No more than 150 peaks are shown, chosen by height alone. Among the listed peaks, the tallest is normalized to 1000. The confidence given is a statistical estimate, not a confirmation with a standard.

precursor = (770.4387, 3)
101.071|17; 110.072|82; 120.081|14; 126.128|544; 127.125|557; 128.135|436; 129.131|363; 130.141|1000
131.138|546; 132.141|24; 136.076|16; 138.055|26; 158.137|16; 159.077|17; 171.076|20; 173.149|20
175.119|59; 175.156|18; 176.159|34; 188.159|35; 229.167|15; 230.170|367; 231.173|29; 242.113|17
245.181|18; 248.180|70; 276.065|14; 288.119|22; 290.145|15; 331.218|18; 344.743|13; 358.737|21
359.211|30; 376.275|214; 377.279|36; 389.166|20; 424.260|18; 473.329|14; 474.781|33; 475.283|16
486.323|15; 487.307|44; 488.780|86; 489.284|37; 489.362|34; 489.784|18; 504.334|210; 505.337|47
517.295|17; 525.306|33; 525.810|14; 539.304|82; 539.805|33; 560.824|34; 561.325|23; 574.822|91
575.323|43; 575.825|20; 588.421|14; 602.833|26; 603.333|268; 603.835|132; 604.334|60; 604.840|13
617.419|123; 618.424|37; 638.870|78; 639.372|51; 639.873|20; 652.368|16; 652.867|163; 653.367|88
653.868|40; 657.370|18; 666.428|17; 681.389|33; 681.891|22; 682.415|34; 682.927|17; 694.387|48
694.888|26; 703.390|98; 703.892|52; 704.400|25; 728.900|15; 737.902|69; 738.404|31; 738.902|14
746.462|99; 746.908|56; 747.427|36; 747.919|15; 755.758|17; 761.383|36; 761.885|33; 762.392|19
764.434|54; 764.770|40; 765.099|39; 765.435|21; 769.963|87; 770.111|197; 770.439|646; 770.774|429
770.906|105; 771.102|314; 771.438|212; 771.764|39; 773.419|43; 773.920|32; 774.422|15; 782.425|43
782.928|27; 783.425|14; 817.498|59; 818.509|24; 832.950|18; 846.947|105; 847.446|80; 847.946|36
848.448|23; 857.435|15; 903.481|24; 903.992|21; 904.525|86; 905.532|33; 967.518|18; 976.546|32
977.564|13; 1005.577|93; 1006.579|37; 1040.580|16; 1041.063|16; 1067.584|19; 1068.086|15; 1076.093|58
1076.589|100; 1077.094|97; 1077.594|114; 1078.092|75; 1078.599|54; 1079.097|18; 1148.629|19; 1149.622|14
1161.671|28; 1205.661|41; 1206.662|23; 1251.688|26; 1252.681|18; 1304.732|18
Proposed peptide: (tmt)-EK(tmt)METAGVTSAEIQK(tmt) (confidence 0.99)
Modified residues: a TMT 6/10/11-plex tag on the N-terminus, a TMT 6/10/11-plex tag on K2 and a TMT 6/10/11-plex tag on K15; Matched intensity: 79%; Bond coverage: 14 of 14; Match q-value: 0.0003; Species: Bos taurus; Observed mass: 2308.294 Da
Fragment assignments: 101.071 [Q immonium] | 126.128 [reporter ion] | 127.125 [reporter ion] | 128.135 [reporter ion] | 129.131 [reporter ion] | 130.141 [reporter ion] | 131.138 [reporter ion] | 132.141 [reporter ion 13C] | 159.077 [int. SA] | 230.170 [tag ion] | 231.173 [tag ion 13C] | 288.119 [int. SAE] | 331.218 [a1+] | 358.737 [b2++] | 359.211 [b1+] | 376.275 [y1+] | 377.279 [y1+ 13C] | 389.166 [int. TSAE] | 424.260 [b3++] | 486.323 [y2-H2O+] | 487.307 [y2-NH3+] | 488.780 [b4++] | 489.284 [b4++ 13C] | 489.784 [b4++ 13C2] | 504.334 [y2+] | 505.337 [y2+ 13C] | 539.304 [b5++] | 539.805 [b5++ 13C] | 574.822 [b6++] | 575.323 [b6++ 13C] | 575.825 [b6++ 13C2] | 603.333 [b7++] | 603.835 [b7++ 13C] | 604.334 [b7++ 13C2] | 604.840 [b7++ 13C3] | 617.419 [y3+] | 618.424 [y3+ 13C] | 652.867 [b8++] | 653.367 [b8++ 13C] | 653.868 [b8++ 13C2] | 694.387 [b9-H2O++] | 694.888 [b9-H2O++ 13C] | 703.390 [b9++] | 703.892 [b9++ 13C] | 704.400 [b9++ 13C2] | 737.902 [b10-H2O++] | 738.404 [b10-H2O++ 13C] | 738.902 [b10-H2O++ 13C2] | 746.462 [y4+] | 746.908 [b10++] | 764.434 [p-H2O+++] | 764.770 [p-H2O+++ 13C] | 765.099 [p-H2O+++ 13C2] | 765.435 [p-H2O+++ 13C3] | 770.439 [p+++] | 770.774 [p+++ 13C] | 771.102 [p+++ 13C2] | 771.438 [p+++ 13C3] | 773.419 [b11-H2O++] | 773.920 [b11-H2O++ 13C] | 774.422 [b11-H2O++ 13C2] | 782.425 [b11++] | 782.928 [b11++ 13C] | 783.425 [b11++ 13C2] | 817.498 [y5+] | 846.947 [b12++] | 847.446 [b12++ 13C] | 847.946 [b12++ 13C2] | 848.448 [b12++ 13C3] | 903.481 [b13++] | 904.525 [y6+] | 905.532 [y6+ 13C] | 967.518 [b14++] | 976.546 [b4+] | 1005.577 [y7+] | 1006.579 [y7+ 13C] | 1148.629 [b6+] | 1149.622 [b6+ 13C] | 1161.671 [y9+] | 1205.661 [b7+] | 1206.662 [b7+ 13C] | 1304.732 [b8+]

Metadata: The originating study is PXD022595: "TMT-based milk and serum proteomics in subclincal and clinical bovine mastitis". Sample organism: Bos taurus. BCA protein assay; 35 µg protein reduced (DTT), alkylated (IAA), acetone-precipitated, trypsin-digested; TMT sixplex labelling with pooled internal standard; DDA LC-MS/MS on Q Exactive. Sample conditions: material: serum. The sample was digested using trypsin. Analysis was carried out on Q Exactive.